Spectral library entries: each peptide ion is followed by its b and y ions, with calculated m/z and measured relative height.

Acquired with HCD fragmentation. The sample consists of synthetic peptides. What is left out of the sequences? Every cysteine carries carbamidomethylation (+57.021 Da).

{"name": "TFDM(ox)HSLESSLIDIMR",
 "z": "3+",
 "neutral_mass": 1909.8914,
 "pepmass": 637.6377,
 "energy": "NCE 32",
 "mz": [175.119, 419.243, 534.270, 647.354, 700.864, 760.439, 847.471, 934.503, 1063.545, 1151.467, 1263.661],
 "intensity": [56, 49, 100, 84, 19, 30, 26, 49, 22, 19, 20],
 "ion": ["y1", "y3", "y4", "y5", "y12(2+)", "y6", "y7", "y8", "y9", "b10", "y11"]}

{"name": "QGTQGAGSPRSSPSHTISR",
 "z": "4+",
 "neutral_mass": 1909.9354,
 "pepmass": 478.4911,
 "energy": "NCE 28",
 "mz": [175.119, 186.087, 262.151, 287.135, 307.174, 375.235, 399.217, 408.886, 437.897, 456.904, 476.283, 479.227, 480.583, 486.249, 499.590, 542.276, 575.959, 594.966, 612.826, 613.342, 656.342, 684.853, 720.371, 748.882, 797.426, 812.911],
 "intensity": [2, 5, 4, 11, 10, 12, 2, 3, 5, 24, 33, 1, 20, 1, 100, 6, 4, 1, 7, 8, 2, 16, 4, 22, 1, 3],
 "ion": ["y1", "b2", "y2", "b3", "y5(2+)", "y3", "y7(2+)", "y11(3+)", "y12(3+)", "y13(3+)", "y4", "b15(3+)", "y14(3+)", "y9(2+)", "y15(3+)", "y16(3+)", "y17(3+)", "y18(3+)", "y11(2+)", "y5", "y12(2+)", "y13(2+)", "y14(2+)", "y15(2+)", "y7", "y16(2+)"]}

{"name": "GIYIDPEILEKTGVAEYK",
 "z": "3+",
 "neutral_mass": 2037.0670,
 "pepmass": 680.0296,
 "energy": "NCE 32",
 "mz": [147.113, 171.113, 310.176, 334.176, 439.219, 447.260, 448.248, 510.256, 562.287, 569.311, 609.324, 625.853, 659.340, 666.346, 690.374, 738.901, 767.393, 796.414, 852.956, 895.488, 934.488, 1024.531, 1137.615, 1250.699, 1379.742, 1476.794, 1591.821],
 "intensity": [14, 20, 24, 23, 4, 1, 1, 9, 1, 6, 2, 11, 1, 9, 5, 100, 15, 49, 20, 12, 18, 15, 21, 7, 2, 4, 2],
 "ion": ["y1", "b2", "y2", "b3", "y3", "b4", "y8(2+)", "y4", "b5", "y10(2+)", "y5", "y11(2+)", "b6", "y6", "y12(2+)", "y13(2+)", "y7", "y14(2+)", "y15(2+)", "y8", "y16(2+)", "y9", "y10", "y11", "y12", "y13", "y14"]}

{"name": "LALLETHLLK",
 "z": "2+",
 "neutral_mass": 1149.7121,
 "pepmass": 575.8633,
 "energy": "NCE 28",
 "mz": [147.113, 185.128, 260.197, 298.213, 427.261, 483.803, 519.321, 611.388, 740.430, 778.446, 853.514, 891.530, 966.598, 1004.614, 1037.635],
 "intensity": [40, 87, 16, 67, 22, 100, 51, 25, 82, 21, 89, 18, 66, 9, 18],
 "ion": ["y1", "b2", "y2", "b3", "y7(2+)", "y8(2+)", "y9(2+)", "y5", "y6", "b7", "y7", "b8", "y8", "b9", "y9"]}

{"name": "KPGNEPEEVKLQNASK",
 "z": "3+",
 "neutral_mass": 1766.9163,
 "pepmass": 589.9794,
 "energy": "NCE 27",
 "mz": [147.113, 226.155, 234.145, 394.735, 419.225, 444.269, 526.262, 547.283, 611.327, 621.838, 660.367, 675.357, 752.357, 767.897, 771.892, 788.462, 811.413, 820.418, 881.400, 980.468],
 "intensity": [17, 9, 12, 12, 8, 40, 11, 40, 10, 13, 30, 8, 15, 11, 26, 16, 15, 100, 27, 27],
 "ion": ["y1", "b2", "y2", "y7(2+)", "y4", "y8(2+)", "b5", "y5", "b11(2+)", "y11(2+)", "y6", "b12(2+)", "b7", "b14(2+)", "y14(2+)", "y7", "b15(2+)", "y15(2+)", "b8", "b9"]}

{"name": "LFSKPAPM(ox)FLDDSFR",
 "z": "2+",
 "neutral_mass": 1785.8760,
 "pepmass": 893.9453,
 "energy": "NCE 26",
 "mz": [175.119, 261.160, 322.187, 348.192, 409.219, 476.287, 524.246, 572.261, 573.340, 607.779, 639.273, 644.377, 656.306, 720.353, 752.357, 763.869, 837.403, 888.465, 899.426, 1035.533, 1046.461, 1143.514, 1148.617, 1214.551, 1263.644, 1311.604, 1378.671, 1439.699, 1526.731, 1612.772],
 "intensity": [3, 13, 1, 17, 16, 12, 12, 7, 4, 1, 3, 13, 14, 18, 1, 25, 7, 1, 3, 1, 1, 20, 1, 5, 5, 100, 5, 1, 3, 1],
 "ion": ["y1", "b2", "y2", "b3", "y3", "b4", "y4", "y9(2+)", "b5", "y10(2+)", "y5", "b6", "y11(2+)", "y12(2+)", "y6", "y13(2+)", "y14(2+)", "b8", "y7", "b9", "y8", "y9", "b10", "y10", "b11", "y11", "b12", "y12", "y13", "b14"]}

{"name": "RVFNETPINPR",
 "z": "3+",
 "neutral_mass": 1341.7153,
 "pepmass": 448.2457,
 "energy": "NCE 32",
 "mz": [175.119, 256.177, 272.172, 298.679, 386.215, 403.245, 499.299, 517.288, 596.352, 646.331, 697.399, 747.378],
 "intensity": [29, 12, 9, 16, 21, 16, 21, 43, 100, 50, 5, 9],
 "ion": ["y1", "b2", "y2", "y5(2+)", "y3", "b3", "y4", "b4", "y5", "b5", "y6", "b6"]}

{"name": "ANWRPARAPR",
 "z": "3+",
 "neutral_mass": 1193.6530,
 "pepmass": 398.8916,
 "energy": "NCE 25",
 "mz": [175.119, 186.087, 250.159, 272.172, 334.204, 343.209, 412.254, 426.733, 499.310, 505.294, 510.778, 528.268, 562.315],
 "intensity": [14, 3, 100, 2, 9, 4, 3, 3, 3, 2, 1, 1, 1],
 "ion": ["y1", "b2", "y4(2+)", "y2", "y6(2+)", "y3", "y7(2+)", "b7(2+)", "y4", "y8(2+)", "b9(2+)", "b4", "y9(2+)"]}

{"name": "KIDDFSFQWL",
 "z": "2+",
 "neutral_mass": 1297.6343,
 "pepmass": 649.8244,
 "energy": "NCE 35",
 "mz": [132.102, 242.186, 318.181, 357.213, 446.240, 472.240, 584.277, 593.308, 619.309, 706.341, 853.409, 981.468, 1167.547],
 "intensity": [67, 5, 100, 21, 5, 21, 3, 3, 19, 51, 35, 83, 8],
 "ion": ["y1", "b2", "y2", "b3", "y3", "b4", "b9(2+)", "y4", "b5", "b6", "b7", "b8", "b9"]}

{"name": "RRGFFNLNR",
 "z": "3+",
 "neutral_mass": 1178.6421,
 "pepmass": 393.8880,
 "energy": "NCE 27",
 "mz": [157.108, 175.119, 185.619, 201.627, 258.648, 259.153, 289.162, 332.182, 332.688, 389.709, 402.246, 446.251, 503.272, 512.278, 516.289, 517.299, 663.357, 664.368, 810.426, 867.447],
 "intensity": [11, 66, 13, 3, 2, 4, 45, 5, 15, 100, 59, 43, 85, 79, 86, 18, 16, 10, 7, 12],
 "ion": ["b2(2+)", "y1", "b3(2+)", "y3(2+)", "y4(2+)", "b4(2+)", "y2", "y5(2+)", "b5(2+)", "b6(2+)", "y3", "b7(2+)", "b8(2+)", "y8(2+)", "y4", "b4", "y5", "b5", "y6", "y7"]}

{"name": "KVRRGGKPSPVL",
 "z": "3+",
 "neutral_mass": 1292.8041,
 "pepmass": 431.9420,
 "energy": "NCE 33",
 "mz": [132.102, 228.171, 231.170, 270.690, 328.223, 349.216, 391.759, 440.285, 483.801, 532.328, 533.828, 581.862],
 "intensity": [33, 1, 4, 2, 7, 100, 9, 8, 34, 9, 7, 58],
 "ion": ["y1", "b2", "y2", "b4(2+)", "y3", "y7(2+)", "b7(2+)", "b8(2+)", "b9(2+)", "b10(2+)", "y10(2+)", "b11(2+)"]}

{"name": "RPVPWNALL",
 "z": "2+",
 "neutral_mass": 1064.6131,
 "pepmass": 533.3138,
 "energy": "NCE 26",
 "mz": [132.102, 245.186, 254.161, 316.223, 318.684, 353.230, 375.706, 411.224, 430.266, 450.282, 467.767, 636.362, 713.398, 750.405, 812.466, 821.442, 934.526],
 "intensity": [10, 21, 6, 1, 1, 16, 35, 80, 1, 1, 13, 6, 5, 24, 2, 100, 20],
 "ion": ["y1", "y2", "b2", "y3", "b5(2+)", "b3", "b6(2+)", "b7(2+)", "y4", "b4", "b8(2+)", "b5", "y6", "b6", "y7", "b7", "b8"]}